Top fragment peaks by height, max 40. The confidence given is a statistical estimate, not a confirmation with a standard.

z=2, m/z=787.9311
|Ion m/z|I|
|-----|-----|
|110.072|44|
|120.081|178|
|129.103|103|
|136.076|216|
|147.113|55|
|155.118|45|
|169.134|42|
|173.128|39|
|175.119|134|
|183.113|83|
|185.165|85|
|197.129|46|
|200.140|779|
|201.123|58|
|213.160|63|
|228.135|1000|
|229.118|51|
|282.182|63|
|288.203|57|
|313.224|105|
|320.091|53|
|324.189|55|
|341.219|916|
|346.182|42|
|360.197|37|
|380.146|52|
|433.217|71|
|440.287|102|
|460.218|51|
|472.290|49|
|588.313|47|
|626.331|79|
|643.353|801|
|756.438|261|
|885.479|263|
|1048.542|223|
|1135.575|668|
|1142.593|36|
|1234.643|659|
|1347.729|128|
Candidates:
1. NLIVSYEIPISNGR [99%]
Mods: none
Formula: C70H115N19O22
Monoisotopic mass: 1573.8464 Da
Precursor mass error: +0.8 ppm
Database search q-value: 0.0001
Species: Ectocarpus siliculosus
Residues whose order the peaks leave open: N1-L2, P9-I10, N12-G13
Peaks accounted for:
  175.12 y1
  346.18 y3
  433.22 y4
  643.35 y6
  756.44 y7
  885.48 y8
  1048.54 y9
  1135.58 y10
  1234.64 y11
  1347.73 y12
  228.14 b2
  341.22 b3
  440.29 b4
  626.33 y6-NH3
  324.19 b3-NH3
  200.14 a2
  313.22 a3
  173.13 internal-IS-CO
  183.11 internal-IS-H2O
  185.17 internal-IV-CO
  201.12 internal-IS
  213.16 internal-IV
  380.15 internal-SYE
  136.08 Y immonium

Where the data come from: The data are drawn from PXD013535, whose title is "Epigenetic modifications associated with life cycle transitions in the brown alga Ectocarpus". Sample from Ectocarpus siliculosus. Conditions of this sample: strain: Ec32; material: histones from isolated nuclei; extract: acid-extracted histones, SDS-PAGE gel band, protease digest. Cleavage enzyme: trypsin. How were the spectra acquired? On Q Exactive HF-X, using HCD.